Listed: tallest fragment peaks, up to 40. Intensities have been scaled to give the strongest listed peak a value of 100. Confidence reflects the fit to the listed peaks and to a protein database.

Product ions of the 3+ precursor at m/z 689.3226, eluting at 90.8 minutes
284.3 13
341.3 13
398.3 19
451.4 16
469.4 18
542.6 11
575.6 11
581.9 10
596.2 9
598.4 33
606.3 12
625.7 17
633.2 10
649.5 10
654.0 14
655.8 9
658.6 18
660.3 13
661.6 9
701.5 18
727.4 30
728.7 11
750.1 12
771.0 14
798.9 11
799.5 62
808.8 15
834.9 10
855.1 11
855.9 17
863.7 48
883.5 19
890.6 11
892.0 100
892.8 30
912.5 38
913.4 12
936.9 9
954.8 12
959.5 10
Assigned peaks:
* 451.4 = y3
* 598.4 = y4
* 727.4 = y5
* 912.5 = y8
* 771.0 = y15++
* 799.5 = y16++
* 834.9 = y17++
* 863.7 = y18++
* 892.0 = y19++
* 284.3 = b3
* 341.3 = b4
* 398.3 = b5
* 469.4 = b6
* 542.6 = b13++
* 606.3 = b15++
* 661.6 = b17-H2O++
* 913.4 = y8 isotope
Proposed sequence: [Acetyl]-AAVGGAGNGAGEEAGGAEFYLR, probability 99%
Chemical formula: C88H132N26O32
Monoisotopic mass: 2064.9501 Da
Share of listed intensity explained: 60%
Cleavages seen: 11 of 21
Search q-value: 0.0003
From protein: Uncharacterized protein (LOC123167633, A0A1D6BIN9)
Location: 2-23
Precursor neutral mass: 2064.946 Da

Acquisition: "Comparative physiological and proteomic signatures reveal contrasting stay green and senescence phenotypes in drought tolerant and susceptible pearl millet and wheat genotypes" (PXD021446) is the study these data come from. Species in the dataset: Triticum aestivum and [Pennisetum] glaucum subsp. monodii. Comparative physiological and proteomic study of drought stress responses in drought-tolerant and susceptible genotypes of pearl millet (843-22B, ICTP8203) and wheat (White Fife, TRI 5630). Roots, leaves and seeds were collected from well-watered control and drought-stressed plants with four biological replicates per condition to define stay-green and senescence proteome signatures. Experimental condition: extract: total protein, SDS-PAGE pre-fractionated, in-gel tryptic digest. The protease here was trypsin. Instrument: LTQ Orbitrap Elite; fragmentation: CID. MS2 resolution: low (0.5 m/z tolerance).